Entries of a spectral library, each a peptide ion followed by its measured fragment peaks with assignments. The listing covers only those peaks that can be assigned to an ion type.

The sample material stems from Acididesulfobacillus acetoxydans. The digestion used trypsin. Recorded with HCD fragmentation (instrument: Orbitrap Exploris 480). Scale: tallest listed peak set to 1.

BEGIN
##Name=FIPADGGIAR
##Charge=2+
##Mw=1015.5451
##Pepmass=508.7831
Product m/z;Relative;ion
756.4037;1.00;y8
378.7057;0.96;y8(2+)
233.1660;0.52;a2
659.3506;0.47;y7
588.3130;0.46;y6
120.0814;0.27;imm. F
473.2853;0.26;y5
141.1030;0.16;int PA-28
169.0979;0.15;int PA
261.1607;0.07;b2
284.1255;0.06;int PAD
175.1204;0.05;y1
369.7022;0.03;y8-18(2+)
416.2614;0.02;y4
739.3720;0.02;y8-17
511.2577;0.01;int PADGGI
435.2496;0.01;y9(2+)
641.3395;0.01;y7-18
187.0723;0.01;int AD
398.1696;0.01;int PADGG
END
Confidence: firm, 99%

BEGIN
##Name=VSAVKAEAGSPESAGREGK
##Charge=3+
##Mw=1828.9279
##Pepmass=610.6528
Product m/z;Relative;ion
465.7380;1.00;y9(2+)
704.3713;0.62;y7
930.4676;0.34;y9
900.4833;0.33;b10
737.3731;0.31;y15(2+)
673.3248;0.26;y14(2+)
833.4144;0.24;y8
129.1030;0.22;y1-18
865.9447;0.22;y18(2+)
822.4230;0.18;y17(2+)
617.3384;0.18;y6
240.1360;0.17;b3-18
577.6314;0.17;y18(3+)
546.3037;0.16;y5
604.6500;0.15;parent-18(3+)
813.4518;0.14;b9
227.1041;0.13;int PE
882.4653;0.11;b10-18
159.1139;0.11;a2
258.1462;0.11;b3
187.1090;0.11;b2
786.9074;0.10;y16(2+)
199.1085;0.09;int PE-28
329.2213;0.08;a4
456.7300;0.08;y9-18(2+)
548.6232;0.07;y17(3+)
573.2846;0.07;y12(2+)
352.6911;0.07;y7(2+)
685.3907;0.07;b7
204.1356;0.07;y2
637.8094;0.06;y13(2+)
509.2529;0.06;y10(2+)
857.4244;0.06;y18-17(2+)
756.4276;0.06;b8
357.2173;0.06;b4
556.3455;0.05;b6
1074.5287;0.05;y11
664.3194;0.05;y14-18(2+)
813.9155;0.05;b17(2+)
537.7648;0.05;y11(2+)
314.1370;0.04;int SPE
1345.6469;0.04;y14
815.4069;0.04;y8-18
228.1726;0.04;int VK
441.7420;0.04;b10-18(2+)
842.4303;0.04;b18(2+)
169.0981;0.04;b2-18
728.3635;0.04;y15-18(2+)
1145.5598;0.04;y12
END
Confidence: firm, 99%